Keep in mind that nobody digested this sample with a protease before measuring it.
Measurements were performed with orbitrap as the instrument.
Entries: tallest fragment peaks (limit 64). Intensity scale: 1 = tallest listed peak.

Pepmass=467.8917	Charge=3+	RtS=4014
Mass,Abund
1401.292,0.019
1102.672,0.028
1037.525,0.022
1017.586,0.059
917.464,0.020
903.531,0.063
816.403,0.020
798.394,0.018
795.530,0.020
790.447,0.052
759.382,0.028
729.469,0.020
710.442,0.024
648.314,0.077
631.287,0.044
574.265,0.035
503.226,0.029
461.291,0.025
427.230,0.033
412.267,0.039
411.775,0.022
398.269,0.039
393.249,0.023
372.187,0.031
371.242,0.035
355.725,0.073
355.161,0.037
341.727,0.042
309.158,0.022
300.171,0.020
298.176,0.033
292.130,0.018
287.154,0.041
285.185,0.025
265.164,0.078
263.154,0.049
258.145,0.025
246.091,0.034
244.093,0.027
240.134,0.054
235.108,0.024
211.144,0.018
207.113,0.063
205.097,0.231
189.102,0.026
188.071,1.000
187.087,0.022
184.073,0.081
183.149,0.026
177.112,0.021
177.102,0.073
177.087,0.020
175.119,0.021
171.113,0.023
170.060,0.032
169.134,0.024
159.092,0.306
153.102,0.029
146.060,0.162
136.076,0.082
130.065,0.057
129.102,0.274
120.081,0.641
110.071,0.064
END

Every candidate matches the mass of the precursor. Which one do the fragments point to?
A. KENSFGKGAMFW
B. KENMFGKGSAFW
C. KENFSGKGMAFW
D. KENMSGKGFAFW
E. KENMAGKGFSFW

E.

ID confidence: secure, 99%
Annotated peaks: imm. F (120.081); imm. W (159.092); y1-18 (187.087); y1 (205.097); b2-18 (240.134); b2 (258.145); int. GFS (292.130); b3-17 (355.161); b3 (372.187); b4 (503.226); b5 (574.265); b6 (631.287); b7 (759.382); b8-18 (798.394); b8 (816.403)